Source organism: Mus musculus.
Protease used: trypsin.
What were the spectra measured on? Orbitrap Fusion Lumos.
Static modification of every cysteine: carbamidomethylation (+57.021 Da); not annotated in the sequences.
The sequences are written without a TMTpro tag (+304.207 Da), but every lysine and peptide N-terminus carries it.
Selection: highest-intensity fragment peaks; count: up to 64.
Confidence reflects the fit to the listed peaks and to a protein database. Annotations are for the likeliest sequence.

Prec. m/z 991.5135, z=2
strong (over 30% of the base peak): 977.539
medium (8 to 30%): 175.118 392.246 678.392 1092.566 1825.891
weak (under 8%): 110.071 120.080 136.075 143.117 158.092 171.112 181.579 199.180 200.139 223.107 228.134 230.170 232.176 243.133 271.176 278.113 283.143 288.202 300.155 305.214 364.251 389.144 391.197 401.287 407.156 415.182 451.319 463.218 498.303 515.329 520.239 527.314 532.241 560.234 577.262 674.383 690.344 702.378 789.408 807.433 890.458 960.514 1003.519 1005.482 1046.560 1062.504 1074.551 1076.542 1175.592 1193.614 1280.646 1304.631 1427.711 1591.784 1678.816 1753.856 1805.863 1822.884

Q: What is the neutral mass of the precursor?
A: Mass (neutral) 1981.012 Da, computed as (m/z − 1.00728) × 2.

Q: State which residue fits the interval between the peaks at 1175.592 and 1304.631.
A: The gap comes to 129.039. The residue that fits is glutamate (E), residue mass 129.043.

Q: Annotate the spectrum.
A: y1 175.118; y2 288.202; y3 401.287; y4 515.329; y5 678.392; y6 807.433; y8 977.539; y9 1092.566; y10 1193.614; y11 1280.646; y12 1427.711; b1 392.246; b3 702.378; b4 789.408; b5 890.458; b6 1005.482; b7 1062.504; b8 1175.592; b9 1304.631; y1-17 158.092; y2-17 271.176; y4-17 498.303; y8-17 960.514; y9-18 1074.551; a1 364.251; a2 527.314; a3 674.383; internal GI-28 143.117; internal GI 171.112; internal NI-28 200.139; internal NI 228.134; internal IE 243.133; internal YN 278.113; internal GIE 300.155; internal EYN-18 389.144; internal YNI 391.197; internal EYN 407.156; internal N(+0.98)GIE 415.182; internal GIEY 463.218; internal IEYN 520.239; imm(F) 120.080; imm(Y) 136.075; tag ion 305.214

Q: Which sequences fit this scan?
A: SYFSTN(+0.98)GIEYNIIR (secure, 99%)

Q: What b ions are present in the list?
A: b1, b3, b4, b5, b6, b7, b8 and b9.

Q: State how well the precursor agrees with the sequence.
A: Computed m/z 991.5132, giving +0.4 ppm error.